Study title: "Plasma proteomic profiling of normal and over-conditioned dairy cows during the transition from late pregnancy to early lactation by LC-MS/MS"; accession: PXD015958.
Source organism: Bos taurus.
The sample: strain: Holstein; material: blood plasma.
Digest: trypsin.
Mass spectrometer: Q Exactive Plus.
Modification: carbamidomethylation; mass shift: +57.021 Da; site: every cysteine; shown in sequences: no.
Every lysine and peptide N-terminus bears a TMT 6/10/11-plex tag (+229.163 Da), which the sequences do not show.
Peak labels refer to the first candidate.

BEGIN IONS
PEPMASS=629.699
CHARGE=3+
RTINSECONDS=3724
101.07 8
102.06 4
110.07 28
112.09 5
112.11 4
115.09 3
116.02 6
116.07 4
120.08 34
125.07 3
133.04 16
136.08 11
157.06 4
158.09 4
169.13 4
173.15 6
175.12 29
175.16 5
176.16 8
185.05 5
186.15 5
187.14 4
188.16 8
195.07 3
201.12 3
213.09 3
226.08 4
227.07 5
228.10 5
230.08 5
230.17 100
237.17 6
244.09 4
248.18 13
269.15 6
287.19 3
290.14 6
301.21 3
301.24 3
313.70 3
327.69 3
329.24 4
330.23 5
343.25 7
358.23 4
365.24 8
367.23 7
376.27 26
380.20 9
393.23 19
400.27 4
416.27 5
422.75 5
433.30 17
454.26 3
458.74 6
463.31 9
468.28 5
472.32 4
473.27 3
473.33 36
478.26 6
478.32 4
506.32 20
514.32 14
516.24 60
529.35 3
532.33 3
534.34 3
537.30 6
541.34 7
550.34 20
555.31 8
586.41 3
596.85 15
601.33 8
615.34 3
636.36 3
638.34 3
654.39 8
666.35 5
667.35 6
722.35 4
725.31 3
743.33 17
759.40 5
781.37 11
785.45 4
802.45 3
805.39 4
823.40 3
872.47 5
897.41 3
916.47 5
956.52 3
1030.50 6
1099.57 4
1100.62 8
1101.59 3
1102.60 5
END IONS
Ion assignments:
m/z 376.27: y1 +K
m/z 473.33: y2 +P
m/z 237.17: y2 2+
m/z 586.41: y3 +L
m/z 468.28: b2 +TH
m/z 759.40: b5 +FSG
m/z 380.20: b5 2+
m/z 872.47: b6 +I
m/z 1101.59: b8 +TQ
m/z 478.26: b7-H2O 2+
m/z 101.07: imm Q
m/z 102.06: imm E
m/z 110.07: imm H
m/z 120.08: imm F
m/z 230.17: tag ion
Proposed sequence: THFSGITQEALPK 0.95
Modified residues: only the fixed ones | Calculated mass: 1886.0667 Da | Organism: Bos taurus | Observed mass: 1886.075 Da | Order taken from the database: T1-H2, F3-G5, T7-Q8, E9-A10